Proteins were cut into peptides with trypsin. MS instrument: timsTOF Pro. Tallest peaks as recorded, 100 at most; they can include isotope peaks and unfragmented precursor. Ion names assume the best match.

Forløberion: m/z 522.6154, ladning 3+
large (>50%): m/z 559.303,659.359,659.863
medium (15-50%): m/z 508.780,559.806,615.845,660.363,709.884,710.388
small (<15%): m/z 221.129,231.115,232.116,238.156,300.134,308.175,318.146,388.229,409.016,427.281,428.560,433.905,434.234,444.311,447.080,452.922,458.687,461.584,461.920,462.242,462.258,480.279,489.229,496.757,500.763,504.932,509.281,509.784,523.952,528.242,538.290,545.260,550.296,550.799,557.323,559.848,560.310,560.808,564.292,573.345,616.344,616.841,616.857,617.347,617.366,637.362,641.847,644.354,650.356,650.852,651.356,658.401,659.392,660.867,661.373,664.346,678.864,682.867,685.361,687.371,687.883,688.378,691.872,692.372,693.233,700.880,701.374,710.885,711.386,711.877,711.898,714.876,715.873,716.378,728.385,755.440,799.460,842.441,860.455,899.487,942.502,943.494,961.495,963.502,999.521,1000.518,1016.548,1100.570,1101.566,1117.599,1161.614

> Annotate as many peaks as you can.
444.311 y3, 573.345 y4, 1016.548 y9, 508.780 y9(2+), 1117.599 y10, 559.303 y10(2+), 615.845 y11(2+), 659.359 y12(2+), 709.884 y13(2+), 550.296 b5, 427.281 y3-NH3, 685.361 y5-NH3, 942.502 y8-NH3, 999.521 y9-NH3, 1100.570 y10-NH3, 650.356 y12-H2O(2+), 700.880 y13-H2O(2+), 231.115 b2-H2O, 318.146 b3-H2O, 221.129 a2, 509.281 y9(2+) 13C, 509.784 y9(2+) 13C2, 559.806 y10(2+) 13C, 560.310 y10(2+) 13C2, 560.808 y10(2+) 13C3, 616.344 y11(2+) 13C, 616.841 y11(2+) 13C2, 617.347 y11(2+) 13C3, 659.863 y12(2+) 13C, 660.363 y12(2+) 13C2, 660.867 y12(2+) 13C3, 710.388 y13(2+) 13C, 710.885 y13(2+) 13C2, 711.386 y13(2+) 13C3, 1000.518 y9-NH3 13C, 1101.566 y10-NH3 13C

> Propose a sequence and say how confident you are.
FTSLTGGSLEELRR
Assignment confidence: very strong

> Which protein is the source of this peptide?
DNA-dependent protein kinase catalytic subunit (PRKDC, P78527), residues 1699 to 1712.

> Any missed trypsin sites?
1, located after R13.

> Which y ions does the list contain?
y3, y4, y9, y10, y11, y12 and y13.

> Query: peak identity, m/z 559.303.
You are looking at y10(2+) at m/z 559.303, which corresponds to the last 10 residues (TGGSLEELRR), charge 2+.